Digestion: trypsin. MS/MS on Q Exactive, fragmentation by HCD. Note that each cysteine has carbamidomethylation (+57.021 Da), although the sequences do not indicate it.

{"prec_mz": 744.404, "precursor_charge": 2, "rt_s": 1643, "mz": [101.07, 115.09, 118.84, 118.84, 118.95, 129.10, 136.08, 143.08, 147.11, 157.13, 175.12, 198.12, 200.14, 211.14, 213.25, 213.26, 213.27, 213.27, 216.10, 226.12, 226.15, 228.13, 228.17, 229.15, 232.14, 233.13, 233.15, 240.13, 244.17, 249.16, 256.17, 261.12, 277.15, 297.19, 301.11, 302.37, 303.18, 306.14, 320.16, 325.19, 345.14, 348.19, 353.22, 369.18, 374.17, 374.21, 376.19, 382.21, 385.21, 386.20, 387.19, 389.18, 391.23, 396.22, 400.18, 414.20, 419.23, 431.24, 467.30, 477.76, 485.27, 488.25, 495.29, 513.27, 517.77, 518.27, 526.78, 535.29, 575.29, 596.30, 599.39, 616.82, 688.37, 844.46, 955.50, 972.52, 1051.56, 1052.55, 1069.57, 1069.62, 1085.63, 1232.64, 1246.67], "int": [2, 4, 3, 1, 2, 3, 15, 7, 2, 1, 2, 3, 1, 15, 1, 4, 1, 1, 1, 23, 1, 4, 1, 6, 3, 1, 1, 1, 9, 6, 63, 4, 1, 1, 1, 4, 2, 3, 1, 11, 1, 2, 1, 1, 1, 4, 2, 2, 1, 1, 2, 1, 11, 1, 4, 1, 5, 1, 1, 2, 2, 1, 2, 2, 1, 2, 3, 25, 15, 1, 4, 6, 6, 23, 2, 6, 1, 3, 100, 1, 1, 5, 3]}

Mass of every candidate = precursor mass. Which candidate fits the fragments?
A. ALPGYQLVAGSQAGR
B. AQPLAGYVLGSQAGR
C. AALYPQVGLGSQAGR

(C)
Number of matched b and y ions: 6 for A, 7 for B and 16 for C.

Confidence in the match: near certain, 99%
Identified fragments: 101.07 [Q immonium], 115.09 [a2], 136.08 [Y immonium], 143.08 [b2], 175.12 [y1], 198.12 [int PQ-CO], 200.14 [int QV-CO], 216.10 [int SQ], 226.12 [int PQ], 228.13 [int QV], 228.17 [a3], 232.14 [y2], 233.13 [int YP-CO], 249.16 [int LY-CO], 256.17 [b3], 261.12 [int YP], 277.15 [int LY], 303.18 [y3], 325.19 [int PQV], 348.19 [int ALY], 374.21 [int LYP], 382.21 [int PQVG], 386.20 [int LGSQ], 389.18 [int YPQ], 391.23 [a4], 419.23 [b4], 431.24 [y4], 477.76 [y10-H2O++], 488.25 [int YPQV], 495.29 [int PQVGL], 518.27 [y5], 526.78 [y11-NH3++], 535.29 [y11++], 575.29 [y6], 616.82 [y12++], 688.37 [y7], 844.46 [y9], 955.50 [y10-NH3], 972.52 [y10], 1051.56 [y11-H2O], 1052.55 [y11-NH3], 1069.57 [y11], 1232.64 [y12]